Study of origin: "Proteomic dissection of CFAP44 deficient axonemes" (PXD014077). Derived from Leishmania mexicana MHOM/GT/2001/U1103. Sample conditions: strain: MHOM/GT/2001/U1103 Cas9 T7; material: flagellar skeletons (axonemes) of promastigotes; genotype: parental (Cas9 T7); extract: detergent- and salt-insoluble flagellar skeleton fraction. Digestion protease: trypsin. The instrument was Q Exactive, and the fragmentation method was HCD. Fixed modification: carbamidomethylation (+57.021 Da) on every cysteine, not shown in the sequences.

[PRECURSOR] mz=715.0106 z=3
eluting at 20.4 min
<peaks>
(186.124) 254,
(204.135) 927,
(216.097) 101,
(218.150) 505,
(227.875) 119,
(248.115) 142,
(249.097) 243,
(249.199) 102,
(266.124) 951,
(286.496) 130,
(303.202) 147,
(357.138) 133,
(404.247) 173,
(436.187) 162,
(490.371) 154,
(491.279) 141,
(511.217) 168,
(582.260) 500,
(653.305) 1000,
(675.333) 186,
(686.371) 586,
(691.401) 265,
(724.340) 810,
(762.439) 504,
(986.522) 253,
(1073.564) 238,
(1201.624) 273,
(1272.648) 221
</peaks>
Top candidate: HQSSAAAAM[Oxidation]AGASSHASLSTVGK (prob. 99%)
PTMs: oxidation on M9; Chemical formula: C86H143N29O33S; Calculated mass: 2142.0124 Da; Bonds covered: 15 of 22; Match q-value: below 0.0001; Order not fixed by the main ion series: H1-Q2, S3-A5, G11-A12, S14-H15, S17-L18, G22-K23
Explained peaks: 204.135 is y2; 303.202 is y3; 404.247 is y4; 491.279 is y5; 691.401 is y7; 762.439 is y8; 986.522 is y10; 1073.564 is y11; 1201.624 is y13; 1272.648 is y14; 266.124 is b2; 511.217 is b5; 582.260 is b6; 653.305 is b7; 724.340 is b8; 436.187 is b9^2+; 186.124 is y2-H2O; 248.115 is b2-H2O; 249.097 is b2-NH3; 216.097 is int QS